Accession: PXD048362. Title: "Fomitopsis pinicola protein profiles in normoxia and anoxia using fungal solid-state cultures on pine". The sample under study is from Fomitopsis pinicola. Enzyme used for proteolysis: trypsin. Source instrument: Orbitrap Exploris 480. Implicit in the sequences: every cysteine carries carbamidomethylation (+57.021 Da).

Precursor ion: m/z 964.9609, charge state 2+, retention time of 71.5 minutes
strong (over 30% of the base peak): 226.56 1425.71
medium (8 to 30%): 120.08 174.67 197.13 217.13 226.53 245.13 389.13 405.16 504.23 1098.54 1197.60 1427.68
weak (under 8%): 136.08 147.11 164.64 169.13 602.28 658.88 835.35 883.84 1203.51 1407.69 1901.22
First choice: VPFCPMVGSEVYSTEVK
Confidence: probable, 90%
Precursor error: +0.7 ppm; Matched intensity: 42%; Backbone bonds with an ion: 5 of 16; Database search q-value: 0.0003
Peak annotations: immonium F = 120.08; immonium Y = 136.08; y1 = 147.11; a2 = 169.13; b2 = 197.13; int(CPM) = 389.13; int(PFC) = 405.16; b4 = 504.23; y10 = 1098.54; y11 = 1197.60; y13-H2O = 1407.69; y13 = 1425.71